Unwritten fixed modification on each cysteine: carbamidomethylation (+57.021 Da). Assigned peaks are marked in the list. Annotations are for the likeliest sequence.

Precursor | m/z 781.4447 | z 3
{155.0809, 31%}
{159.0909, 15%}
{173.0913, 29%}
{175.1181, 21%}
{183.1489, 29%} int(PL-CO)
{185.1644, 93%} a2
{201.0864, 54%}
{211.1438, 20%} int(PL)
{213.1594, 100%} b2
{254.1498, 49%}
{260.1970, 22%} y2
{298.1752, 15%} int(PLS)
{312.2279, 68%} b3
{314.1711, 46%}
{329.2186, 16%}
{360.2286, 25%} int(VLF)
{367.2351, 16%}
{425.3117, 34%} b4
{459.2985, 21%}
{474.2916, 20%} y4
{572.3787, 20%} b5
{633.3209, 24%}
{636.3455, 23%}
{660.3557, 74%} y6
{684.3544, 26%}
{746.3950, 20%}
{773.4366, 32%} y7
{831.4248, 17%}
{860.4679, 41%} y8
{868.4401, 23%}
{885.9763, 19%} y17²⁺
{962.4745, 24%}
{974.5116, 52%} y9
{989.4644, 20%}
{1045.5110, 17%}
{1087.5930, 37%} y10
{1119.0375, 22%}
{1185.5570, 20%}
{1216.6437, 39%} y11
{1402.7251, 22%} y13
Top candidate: VIVLFPLSASVELNSLGEDVLK (0.99)
Modified residues: none
Monoisotopic mass: 2341.3145 Da
Precursor mass error: -0.9 ppm
Neutral mass: 2341.312 Da
Stretches of unproven order: V1-I2, P6-A9, S10-V11, G17-E18, D19-V20, L21-K22

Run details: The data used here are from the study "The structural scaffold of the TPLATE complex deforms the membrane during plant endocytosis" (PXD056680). Taxonomy: Arabidopsis thaliana. Cleavage enzyme: trypsin.